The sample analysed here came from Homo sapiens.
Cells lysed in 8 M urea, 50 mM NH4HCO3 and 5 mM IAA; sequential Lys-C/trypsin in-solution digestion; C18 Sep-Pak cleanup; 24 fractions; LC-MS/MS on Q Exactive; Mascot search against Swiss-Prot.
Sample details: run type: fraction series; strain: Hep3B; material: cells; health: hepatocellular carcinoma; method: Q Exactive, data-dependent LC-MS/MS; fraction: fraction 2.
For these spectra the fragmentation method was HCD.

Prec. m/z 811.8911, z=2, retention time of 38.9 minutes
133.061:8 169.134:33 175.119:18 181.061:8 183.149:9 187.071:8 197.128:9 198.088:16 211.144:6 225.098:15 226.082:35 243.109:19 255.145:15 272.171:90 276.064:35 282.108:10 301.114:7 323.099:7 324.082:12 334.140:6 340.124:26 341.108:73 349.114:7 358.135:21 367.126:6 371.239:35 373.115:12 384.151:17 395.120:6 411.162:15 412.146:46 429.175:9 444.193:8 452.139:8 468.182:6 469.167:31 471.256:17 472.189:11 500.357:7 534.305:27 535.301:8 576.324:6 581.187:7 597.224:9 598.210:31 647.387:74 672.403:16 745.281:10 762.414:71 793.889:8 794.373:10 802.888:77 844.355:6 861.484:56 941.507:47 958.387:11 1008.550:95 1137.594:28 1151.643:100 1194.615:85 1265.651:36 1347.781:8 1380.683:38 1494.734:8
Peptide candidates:
1. QNDAGEFVDLYVPR | very strong
Mods: none
Precursor mass error: -3.7 ppm
Bond coverage: 13 of 13
Protein: Small ribosomal subunit protein eS21 (RPS21, P63220)
Location: 2-15
Fragment matches:
- 175.119: y(1) +R
- 272.171: y(2) +P
- 371.239: y(3) +V
- 534.305: y(4) +Y
- 647.387: y(5) +L
- 762.414: y(6) +D
- 861.484: y(7) +V
- 1008.550: y(8) +F
- 1137.594: y(9) +E
- 1194.615: y(10) +G
- 1265.651: y(11) +A
- 1380.683: y(12) +D
- 1494.734: y(13) +N
- 243.109: b(2) +QN
- 358.135: b(3) +D
- 429.175: b(4) +A
- 255.145: y(2)-NH3
- 225.098: b(2)-H2O
- 226.082: b(2)-NH3
- 340.124: b(3)-H2O
- 341.108: b(3)-NH3
- 411.162: b(4)-H2O
- 412.146: b(4)-NH3
- 468.182: b(5)-H2O
- 469.167: b(5)-NH3
- 597.224: b(6)-H2O
- 598.210: b(6)-NH3
- 745.281: b(7)-NH3
- 844.355: b(8)-NH3
- 958.387: b(9)-H2O
- 802.888: precursor-H2O^2
- 169.134: int. VP-CO
- 187.071: int. DA
- 197.128: int. VP
- 301.114: int. NDA
- 334.140: int. GEF